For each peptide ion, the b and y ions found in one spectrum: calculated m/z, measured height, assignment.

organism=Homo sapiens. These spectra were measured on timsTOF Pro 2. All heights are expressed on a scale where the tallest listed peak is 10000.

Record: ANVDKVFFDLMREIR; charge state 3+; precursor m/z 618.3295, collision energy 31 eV
(288.203 1920) "y2";
(400.183 3521) "b4";
(409.239 7520) "y6++";
(466.753 5361) "y7++";
(528.278 1040) "b5";
(540.287 2159) "y8++";
(613.821 6880) "y9++";
(627.346 2240) "b6";
(663.355 10000) "y10++";
(727.403 6719) "y11++";
(783.393 800) "b13++";
(784.916 5200) "y12++";
(817.471 800) "y6";
(834.451 2800) "y13++";
(932.498 880) "y7";
(1149.594 880) "b10";
(1226.635 3679) "y9"

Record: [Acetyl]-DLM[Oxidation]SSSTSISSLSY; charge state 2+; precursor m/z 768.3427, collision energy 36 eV
(382.197 366) "y3";
(469.229 10000) "y4";
(505.196 1538) "b4";
(556.261 9155) "y5";
(592.228 1355) "b5";
(857.425 806) "y8";
(867.340 366) "b8"

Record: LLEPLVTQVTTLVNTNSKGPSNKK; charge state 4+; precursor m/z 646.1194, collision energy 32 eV
(356.218 10000) "b3";
(423.246 5000) "y8++";
(453.271 8750) "b4";
(573.336 6748) "y5";
(587.812 9502) "y11++";
(630.357 6250) "y6";
(637.347 6499) "y12++";
(665.423 5000) "b6";
(744.412 2749) "y14++";
(794.936 6748) "y15++";
(844.471 2749) "y16++";
(845.484 6001) "y8";
(894.529 6499) "b8";
(959.527 8501) "y9";
(1008.558 2749) "y19++";
(1273.686 3000) "y12";
(1386.770 6250) "y13"

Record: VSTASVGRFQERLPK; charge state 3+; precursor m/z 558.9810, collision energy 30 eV
(187.108 6001) "b2";
(244.166 3110) "y2";
(257.179 9331) "y4++";
(288.155 3333) "b3";
(513.351 5889) "y4";
(537.314 10000) "y8++";
(565.825 9888) "y9++";
(615.359 9888) "y10++";
(642.393 1111) "y5";
(658.875 7891) "y11++";
(694.394 5332) "y12++";
(744.918 7998) "y13++";
(764.915 1111) "b14++";
(788.434 6221) "y14++";
(917.520 2222) "y7"

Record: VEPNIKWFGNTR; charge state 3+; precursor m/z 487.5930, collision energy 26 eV
(390.210 1628) "y3";
(447.231 10000) "y4";
(454.741 7363) "y7++";
(511.283 6123) "y8++";
(568.304 3953) "y9++";
(594.299 4497) "y5";
(616.830 5195) "y10++";
(681.352 2094) "y11++";
(780.379 3022) "y6";
(908.474 5039) "y7";
(1021.558 3257) "y8";
(1135.601 775) "y9"

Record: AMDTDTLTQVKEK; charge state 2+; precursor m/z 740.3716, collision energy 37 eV
(203.085 5225) "b2";
(276.155 10000) "y2";
(318.112 4180) "b3";
(404.250 8955) "y3";
(419.159 7314) "b4";
(503.319 9404) "y4";
(534.186 6118) "b5";
(631.377 9702) "y5";
(635.234 8359) "b6";
(732.425 9551) "y6";
(748.318 7461) "b7";
(845.509 4180) "y7";
(849.366 4626) "b8";
(946.557 2986) "y8";
(977.424 3582) "b9";
(1061.584 5674) "y9";
(1162.631 6118) "y10";
(1277.658 3730) "y11"

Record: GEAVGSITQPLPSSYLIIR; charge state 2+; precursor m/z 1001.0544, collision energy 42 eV
(258.108 7031) "b3";
(288.203 4688) "y2";
(357.177 3438) "b4";
(401.287 1562) "y3";
(501.230 4531) "b6";
(514.371 5469) "y4";
(614.314 7656) "b7";
(715.362 5625) "b8";
(843.421 3750) "b9";
(948.551 5781) "y8";
(1053.557 3438) "b11";
(1061.635 1562) "y9";
(1158.688 10000) "y10";
(1286.747 5938) "y11";
(1387.794 4531) "y12";
(1500.878 1562) "y13";
(1600.822 1562) "b16";
(1644.932 7969) "y15"

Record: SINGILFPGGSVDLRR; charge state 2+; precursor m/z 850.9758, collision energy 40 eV
(444.304 2703) "y3";
(485.272 10000) "b5";
(842.477 5947) "b8";
(956.520 2974) "b10";
(956.527 3513) "y9";
(1103.596 7295) "y10"

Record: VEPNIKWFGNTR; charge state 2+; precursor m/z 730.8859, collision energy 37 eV
(229.118 6206) "b2";
(553.298 4312) "b5";
(594.299 1897) "y5";
(780.379 7070) "y6";
(908.474 10000) "y7";
(1135.601 6377) "y9";
(1232.653 1724) "y10"

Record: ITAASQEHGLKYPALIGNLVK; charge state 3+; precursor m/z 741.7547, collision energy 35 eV
(215.139 3247) "b2";
(359.265 8311) "y3";
(444.245 5322) "b5";
(462.797 9351) "y9++";
(473.308 2856) "y4";
(530.330 10000) "y5";
(544.329 3376) "y10++";
(572.304 2856) "b6";
(643.414 5845) "y6";
(650.338 3247) "b12++";
(664.919 2986) "y12++";
(693.429 4546) "y13++";
(698.865 3247) "b13++";
(756.498 3376) "y7";
(761.959 3635) "y14++";
(827.535 5322) "y8";
(838.405 1428) "b8";
(847.467 3247) "b16++";
(924.588 5322) "y9";
(934.025 4026) "y17++";
(969.544 6494) "y18++";
(1005.063 3118) "y19++";
(1008.511 1299) "b10";
(1055.586 9351) "y20++";
(1087.651 1299) "y10";
(1136.606 3118) "b11"

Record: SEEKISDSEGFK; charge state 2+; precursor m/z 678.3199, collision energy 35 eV
(217.082 4871) "b2";
(346.124 5898) "b3";
(474.219 8076) "b4";
(769.336 6284) "y7";
(789.362 1282) "b7";
(882.420 8335) "y8";
(1010.515 10000) "y9";
(1139.558 8975) "y10"

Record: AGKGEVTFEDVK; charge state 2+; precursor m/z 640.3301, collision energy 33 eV
(314.182 10000) "b4";
(361.208 7593) "y3";
(443.225 1519) "b5";
(490.251 6836) "y4";
(542.293 6328) "b6";
(637.319 8608) "y5";
(643.341 7847) "b7";
(738.367 3545) "y6";
(790.409 1519) "b8";
(837.435 4558) "y7";
(966.478 1898) "y8";
(1023.499 1266) "y9";
(1034.479 7217) "b10";
(1133.547 1266) "b11"

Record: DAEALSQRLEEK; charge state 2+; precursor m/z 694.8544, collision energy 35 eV
(276.155 6943) "y2";
(316.114 8940) "b3";
(387.151 7529) "b4";
(405.198 5649) "y3";
(500.235 4824) "b5";
(518.282 6943) "y4";
(587.267 7998) "b6";
(674.383 4353) "y5";
(802.442 1294) "y6";
(871.427 3293) "b8";
(889.474 10000) "y7";
(984.511 6704) "b9";
(1002.558 8115) "y8";
(1073.595 6353) "y9";
(1113.553 1177) "b10";
(1202.638 3647) "y10";
(1242.596 5410) "b11"

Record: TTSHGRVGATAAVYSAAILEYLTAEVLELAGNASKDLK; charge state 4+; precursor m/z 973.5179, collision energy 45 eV
(260.197 3438) "y2";
(452.248 1016) "y9++";
(484.749 3008) "b10++";
(503.319 977) "y4";
(508.790 391) "y10++";
(520.268 2422) "b11++";
(555.786 10000) "b12++";
(590.351 430) "y5";
(605.320 6328) "b13++";
(629.854 1562) "y12++";
(661.388 1562) "y6";
(686.852 5117) "b14++";
(730.368 4531) "b15++";
(743.909 2188) "y14++";
(765.887 2109) "b16++";
(775.431 391) "y7";
(779.428 1602) "y15++";
(796.406 1875) "b8";
(801.405 1602) "b17++";
(832.452 2266) "y8";
(857.947 2812) "b18++";
(867.443 1641) "b9";
(886.494 1523) "y17++";
(903.489 2930) "y9";
(968.025 2539) "y18++";
(968.491 1641) "b10";
(979.010 977) "b20++";
(1016.573 1680) "y10";
(1032.547 3828) "y19++";
(1039.528 1289) "b11";
(1060.542 1914) "b21++";
(1089.089 2500) "y20++";
(1110.565 3164) "b12";
(1145.616 2031) "y11";
(1145.631 2891) "y21++";
(1181.149 1719) "y22++";
(1209.633 1914) "b13";
(1216.668 2734) "y23++";
(1258.700 1758) "y12";
(1260.184 469) "y24++";
(1341.715 1562) "y25++";
(1357.769 1836) "y13";
(1372.697 1641) "b14";
(1373.724 1289) "b27++";
(1391.250 391) "y26++";
(1426.768 977) "y27++";
(1438.245 2188) "b28++";
(1459.729 859) "b15";
(1486.811 391) "y14";
(1557.848 430) "y15";
(1558.817 859) "b31++";
(1601.803 1719) "b17";
(1658.896 469) "y16"